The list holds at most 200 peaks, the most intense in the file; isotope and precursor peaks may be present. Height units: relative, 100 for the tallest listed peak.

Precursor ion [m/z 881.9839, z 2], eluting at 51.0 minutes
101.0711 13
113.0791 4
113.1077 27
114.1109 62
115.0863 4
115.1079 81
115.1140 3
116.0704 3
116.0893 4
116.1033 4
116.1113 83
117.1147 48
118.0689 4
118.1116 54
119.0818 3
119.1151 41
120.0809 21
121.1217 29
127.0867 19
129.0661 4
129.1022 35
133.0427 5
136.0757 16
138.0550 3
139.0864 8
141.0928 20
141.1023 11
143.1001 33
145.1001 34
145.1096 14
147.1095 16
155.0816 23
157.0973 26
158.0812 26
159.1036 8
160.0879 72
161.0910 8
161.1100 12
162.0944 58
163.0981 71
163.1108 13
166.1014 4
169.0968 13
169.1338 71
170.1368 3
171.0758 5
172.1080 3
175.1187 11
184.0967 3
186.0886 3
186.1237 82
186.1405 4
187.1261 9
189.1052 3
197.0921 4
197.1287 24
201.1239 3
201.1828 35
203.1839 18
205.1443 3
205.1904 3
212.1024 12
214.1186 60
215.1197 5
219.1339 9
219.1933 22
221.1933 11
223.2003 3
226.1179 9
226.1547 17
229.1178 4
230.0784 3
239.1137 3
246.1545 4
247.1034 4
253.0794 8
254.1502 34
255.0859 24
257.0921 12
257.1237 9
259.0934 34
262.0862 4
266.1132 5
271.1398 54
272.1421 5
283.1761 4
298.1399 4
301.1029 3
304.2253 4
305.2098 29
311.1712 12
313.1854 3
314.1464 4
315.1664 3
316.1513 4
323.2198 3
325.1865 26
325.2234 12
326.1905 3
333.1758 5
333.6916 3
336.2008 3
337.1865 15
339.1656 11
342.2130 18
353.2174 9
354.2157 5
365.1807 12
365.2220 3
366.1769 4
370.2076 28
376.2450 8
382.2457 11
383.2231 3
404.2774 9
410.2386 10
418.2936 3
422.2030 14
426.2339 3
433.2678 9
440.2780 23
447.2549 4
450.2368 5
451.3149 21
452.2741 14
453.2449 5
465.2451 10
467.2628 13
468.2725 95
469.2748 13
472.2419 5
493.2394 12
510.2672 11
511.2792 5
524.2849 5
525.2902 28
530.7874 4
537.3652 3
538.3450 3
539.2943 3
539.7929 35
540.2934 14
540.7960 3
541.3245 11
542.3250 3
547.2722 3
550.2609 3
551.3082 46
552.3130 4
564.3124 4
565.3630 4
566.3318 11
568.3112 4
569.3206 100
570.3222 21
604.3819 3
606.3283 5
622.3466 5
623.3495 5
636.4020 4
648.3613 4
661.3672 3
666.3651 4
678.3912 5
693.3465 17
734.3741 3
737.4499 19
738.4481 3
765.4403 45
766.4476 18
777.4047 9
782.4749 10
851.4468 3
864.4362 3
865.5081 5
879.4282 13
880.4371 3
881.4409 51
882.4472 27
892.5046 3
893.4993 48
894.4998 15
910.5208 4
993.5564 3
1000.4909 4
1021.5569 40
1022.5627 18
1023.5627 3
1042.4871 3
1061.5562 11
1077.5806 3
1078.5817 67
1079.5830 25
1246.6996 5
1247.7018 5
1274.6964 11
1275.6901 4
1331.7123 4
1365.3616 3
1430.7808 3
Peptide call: [iTRAQ8plex]-YTPVQQGPVGVNVT (99%)
Mods: an iTRAQ 8-plex tag on the N-terminus | Formula: C72[13C]7H127N20[15N]O24 | Calculated mass: 1761.9568 Da | Error: -2.0 ppm | Cleavages seen: 10 of 13 | Protein's organism: Homo sapiens | Neutral mass: 1761.953 Da | Residues whose order the peaks leave open: P3-V4, P8-V9, V13-T14
Assignments: 569.3206 is b(2), 468.2725 is b(1), 116.1113 is reporter ion, 115.1079 is reporter ion, 1078.5817 is b(7), 114.1109 is reporter ion, 118.1116 is reporter ion, 271.1398 is GVN internal, 117.1147 is reporter ion, 893.4993 is b(5), 551.3082 is b(2)-18, 765.4403 is b(4), 119.1151 is reporter ion, 1021.5569 is b(6), 254.1502 is GPV internal, 121.1217 is reporter ion, 305.2098 is whole tag, 370.2076 is VGVN internal, 113.1077 is reporter ion, 325.1865 is PVQ internal, 1079.5830 is b(7) 13C, 440.2780 is a(1), 570.3222 is b(2) 13C, 737.4499 is a(4), 766.4476 is b(4) 13C, 1022.5627 is b(6) 13C, 136.0757 is Imm-Y, 894.4998 is b(5) 13C, 101.0711 is Imm-Q, 469.2748 is b(1) 13C, 311.1712 is GPVG internal, 1274.6964 is b(9), 541.3245 is a(2), 510.2672 is PVQQG internal, 1061.5562 is b(7)-17, 219.1339 is y(2), 353.2174 is PVGV internal, 272.1421 is GVN internal 13C, 1247.7018 is a(9) 13C, 453.2449 is PVQQ internal, 1246.6996 is a(9), 472.2419 is y(5)-17, 865.5081 is a(5), 333.1758 is y(3), 552.3130 is b(2)-18 13C, 316.1513 is y(3)-17, 648.3613 is b(3)-18, 1275.6901 is b(9) 13C, 116.1033 is reporter ion, 314.1464 is QQG internal, 1331.7123 is b(10), 1430.7808 is b(11), 313.1854 is VNV internal, 738.4481 is a(4) 13C, 1023.5627 is b(6) 13C2, 201.1239 is y(2)-18, 315.1664 is y(3)-18, 115.1140 is reporter ion, 426.2339 is TPVQ internal, 993.5564 is a(6), 542.3250 is a(2) 13C, 326.1905 is PVQ internal 13C

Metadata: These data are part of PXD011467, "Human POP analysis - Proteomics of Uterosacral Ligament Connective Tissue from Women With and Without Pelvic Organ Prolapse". Source species: Homo sapiens. Sample details: material: uterosacral ligament connective tissue. The proteins underwent trypsin digestion. The instrument was Q Exactive.